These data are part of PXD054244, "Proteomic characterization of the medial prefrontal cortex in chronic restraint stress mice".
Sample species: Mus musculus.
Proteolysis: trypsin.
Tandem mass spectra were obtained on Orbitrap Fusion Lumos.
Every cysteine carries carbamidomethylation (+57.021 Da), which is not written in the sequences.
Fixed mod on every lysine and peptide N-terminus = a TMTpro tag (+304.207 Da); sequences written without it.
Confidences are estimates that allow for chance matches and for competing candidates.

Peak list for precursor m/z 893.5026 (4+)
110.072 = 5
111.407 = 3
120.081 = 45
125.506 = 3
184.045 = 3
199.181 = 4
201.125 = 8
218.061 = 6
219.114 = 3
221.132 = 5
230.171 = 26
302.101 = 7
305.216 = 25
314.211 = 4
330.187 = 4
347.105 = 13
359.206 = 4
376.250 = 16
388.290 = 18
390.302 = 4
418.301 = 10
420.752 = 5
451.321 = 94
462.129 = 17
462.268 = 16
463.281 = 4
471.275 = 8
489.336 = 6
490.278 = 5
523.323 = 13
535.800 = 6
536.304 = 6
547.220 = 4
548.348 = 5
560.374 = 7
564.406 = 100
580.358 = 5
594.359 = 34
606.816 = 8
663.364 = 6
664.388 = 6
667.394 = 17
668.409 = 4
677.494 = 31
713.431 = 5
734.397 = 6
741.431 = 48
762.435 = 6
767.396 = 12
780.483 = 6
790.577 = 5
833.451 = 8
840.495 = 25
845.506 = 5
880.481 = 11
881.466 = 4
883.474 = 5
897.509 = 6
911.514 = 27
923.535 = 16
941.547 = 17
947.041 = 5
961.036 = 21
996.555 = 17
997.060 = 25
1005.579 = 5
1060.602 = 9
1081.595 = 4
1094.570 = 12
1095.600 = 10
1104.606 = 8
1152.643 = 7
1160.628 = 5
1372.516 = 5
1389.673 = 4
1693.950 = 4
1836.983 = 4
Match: AFAFVTFADDKVAQSLCGEDLIIK
Confidence: almost certain, 99%
Monoisotopic mass: 3569.9625 Da
Precursor error: +5.3 ppm
Matched intensity: 67%
Backbone bonds with an ion: 16 of 23
Protein: TAR DNA-binding protein 43 (Tardbp, Q921F2)
Location: 228-251
Taxon: Mus musculus
Neutral mass: 3569.981 Da
Order not fixed by the main ion series: F7-D10, S15-L16, C17-D20
Peak identities: F immonium 120.081, internal-VT 201.125, internal-CG 218.061, internal-FA 219.114, internal-ADD 302.101, cleaved tag 305.216, internal-CGE 347.105, b1 376.250, y1 451.321, internal-CGED 462.129, b2 523.323, y2 564.406, b3 594.359, internal-DDK 663.364, y3 677.494, a4 713.431, b4 741.431, internal-DDKV 762.435, y4 790.577, b5 840.495, b11^2 911.514, b6-18 923.535, b6 941.547, b12^2 961.036, b13^2 996.555, b13^2 13C 997.060, b14^2 1060.602, b15-17^2 1095.600, b16^2 1160.628, b10 1389.673